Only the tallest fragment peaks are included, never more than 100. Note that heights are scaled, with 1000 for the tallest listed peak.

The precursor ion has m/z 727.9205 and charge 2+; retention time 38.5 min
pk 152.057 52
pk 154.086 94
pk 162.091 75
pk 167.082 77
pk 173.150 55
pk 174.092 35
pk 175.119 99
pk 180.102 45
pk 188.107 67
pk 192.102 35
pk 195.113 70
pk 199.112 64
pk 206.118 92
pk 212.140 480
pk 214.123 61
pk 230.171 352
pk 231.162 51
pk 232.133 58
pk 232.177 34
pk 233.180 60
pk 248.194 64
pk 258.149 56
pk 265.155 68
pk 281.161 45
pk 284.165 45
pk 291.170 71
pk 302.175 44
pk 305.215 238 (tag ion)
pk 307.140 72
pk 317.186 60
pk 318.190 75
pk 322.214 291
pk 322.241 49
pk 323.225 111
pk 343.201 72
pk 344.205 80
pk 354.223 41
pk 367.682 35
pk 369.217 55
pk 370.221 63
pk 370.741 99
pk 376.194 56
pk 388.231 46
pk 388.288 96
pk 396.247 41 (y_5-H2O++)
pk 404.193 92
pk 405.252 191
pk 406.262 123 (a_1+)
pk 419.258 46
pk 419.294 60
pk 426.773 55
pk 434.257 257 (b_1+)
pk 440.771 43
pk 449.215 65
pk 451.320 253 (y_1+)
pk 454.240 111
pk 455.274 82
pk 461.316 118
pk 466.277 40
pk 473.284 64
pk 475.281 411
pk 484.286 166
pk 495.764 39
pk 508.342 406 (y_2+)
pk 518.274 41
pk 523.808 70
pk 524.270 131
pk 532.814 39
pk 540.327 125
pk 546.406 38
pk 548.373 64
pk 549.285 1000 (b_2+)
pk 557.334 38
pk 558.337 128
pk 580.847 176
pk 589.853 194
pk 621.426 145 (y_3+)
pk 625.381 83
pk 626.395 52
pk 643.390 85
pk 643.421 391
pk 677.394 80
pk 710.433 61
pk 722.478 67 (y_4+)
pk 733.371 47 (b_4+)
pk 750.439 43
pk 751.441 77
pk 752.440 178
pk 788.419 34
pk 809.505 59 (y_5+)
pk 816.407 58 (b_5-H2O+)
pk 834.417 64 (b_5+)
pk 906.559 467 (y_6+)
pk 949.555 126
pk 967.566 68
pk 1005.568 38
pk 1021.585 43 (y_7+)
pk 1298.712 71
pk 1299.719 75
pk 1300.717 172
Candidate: [TMTpro]-EDPSTLGK[TMTpro] - secure
Formula: C51[13C]14H109N11[15N]4O21 | Matched intensity: 29% | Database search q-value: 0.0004 | Protein: Proliferation marker protein Ki-67 (Mki67, E9PVX6) | Protein positions: 2209-2216 | Precursor neutral mass: 1453.826 Da | Order not shown by the fragments: none

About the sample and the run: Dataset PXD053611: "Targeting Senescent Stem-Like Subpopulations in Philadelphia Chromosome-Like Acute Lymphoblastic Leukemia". The sample under study is from Mus musculus. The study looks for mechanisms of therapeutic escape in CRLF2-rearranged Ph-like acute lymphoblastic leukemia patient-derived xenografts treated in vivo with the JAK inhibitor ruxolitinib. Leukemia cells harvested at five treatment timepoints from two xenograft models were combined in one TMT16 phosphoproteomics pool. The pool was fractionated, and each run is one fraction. The peptides come from proteins digested with trypsin. The mass spectrometer used was Q Exactive HF, with HCD as the fragmentation method.